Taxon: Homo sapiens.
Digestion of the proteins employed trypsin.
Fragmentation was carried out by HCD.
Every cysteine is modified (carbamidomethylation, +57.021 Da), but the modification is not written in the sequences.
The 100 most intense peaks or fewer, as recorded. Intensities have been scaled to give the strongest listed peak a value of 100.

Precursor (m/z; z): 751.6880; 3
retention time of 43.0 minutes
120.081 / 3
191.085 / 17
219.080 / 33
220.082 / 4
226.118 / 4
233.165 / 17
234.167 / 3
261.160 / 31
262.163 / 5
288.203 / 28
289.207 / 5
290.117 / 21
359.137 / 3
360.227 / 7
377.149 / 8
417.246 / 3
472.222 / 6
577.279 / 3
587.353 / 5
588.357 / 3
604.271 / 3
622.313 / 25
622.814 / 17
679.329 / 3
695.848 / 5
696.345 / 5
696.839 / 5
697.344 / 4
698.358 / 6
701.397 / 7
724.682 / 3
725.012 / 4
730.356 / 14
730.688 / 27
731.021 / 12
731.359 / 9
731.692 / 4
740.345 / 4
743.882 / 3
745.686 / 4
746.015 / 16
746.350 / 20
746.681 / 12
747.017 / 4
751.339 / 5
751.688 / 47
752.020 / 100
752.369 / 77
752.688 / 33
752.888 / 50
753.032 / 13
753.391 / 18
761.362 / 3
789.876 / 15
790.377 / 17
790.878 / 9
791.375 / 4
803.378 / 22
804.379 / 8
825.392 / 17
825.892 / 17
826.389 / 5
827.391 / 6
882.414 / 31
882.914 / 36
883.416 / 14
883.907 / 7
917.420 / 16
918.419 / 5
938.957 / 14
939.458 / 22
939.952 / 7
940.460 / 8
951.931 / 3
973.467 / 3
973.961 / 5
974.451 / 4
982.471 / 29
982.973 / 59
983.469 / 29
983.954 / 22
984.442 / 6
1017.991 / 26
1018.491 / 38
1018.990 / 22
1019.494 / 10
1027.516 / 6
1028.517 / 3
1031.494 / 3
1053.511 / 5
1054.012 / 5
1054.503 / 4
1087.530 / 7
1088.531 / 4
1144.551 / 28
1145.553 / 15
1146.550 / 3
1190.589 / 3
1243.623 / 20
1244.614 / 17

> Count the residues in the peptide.
The peptide is 21 residues long.

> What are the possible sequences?
- M(+15.99)AASLNAGETTYSLEHASDLR, probability 99%

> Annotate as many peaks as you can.
288.203 [y2]; 698.358 [y6]; 1027.516 [y9]; 1190.589 [y10]; 696.839 [y12^2]; 761.362 [y13^2]; 789.876 [y14^2]; 825.392 [y15^2]; 938.957 [y17^2]; 982.471 [y18^2]; 1017.991 [y19^2]; 1053.511 [y20^2]; 219.080 [b2]; 290.117 [b3]; 377.149 [b4]; 604.271 [b6]; 973.467 [y18-H2O^2]; 973.961 [y18-NH3^2]; 226.118 [b3-CH4SO]; 359.137 [b4-H2O]; 472.222 [b5-H2O]; 191.085 [a2]; 730.356 [prec-CH4SO^3]; 745.686 [prec-H2O^3]; 746.015 [prec-NH3^3]; 751.688 [prec^3]; 220.082 [b2 M+1]; 289.207 [y2 M+1]; 697.344 [y12^2 M+1]; 730.688 [prec-CH4SO^3 M+1]; 731.021 [prec-CH4SO^3 M+2]; 731.359 [prec-CH4SO^3 M+3]; 746.350 [prec-NH3^3 M+1]; 746.681 [prec-NH3^3 M+2]; 747.017 [prec-NH3^3 M+3]; 752.020 [prec^3 M+1]; 790.377 [y14^2 M+1]; 790.878 [y14^2 M+2]; 791.375 [y14^2 M+3]; 825.892 [y15^2 M+1]; 826.389 [y15^2 M+2]; 939.458 [y17^2 M+1]; 939.952 [y17^2 M+2]; 940.460 [y17^2 M+3]; 982.973 [y18^2 M+1]; 983.469 [y18^2 M+2]; 1018.491 [y19^2 M+1]; 1018.990 [y19^2 M+2]; 1019.494 [y19^2 M+3]; 1028.517 [y9 M+1]; 1054.012 [y20^2 M+1]

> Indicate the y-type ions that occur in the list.
y2, y6, y9, y10, y12, y13, y14, y15, y17, y18, y19 and y20.

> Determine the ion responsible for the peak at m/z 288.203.
The ion observed at m/z 288.203 is y2. It represents the last 2 residues (LR), charge 1+.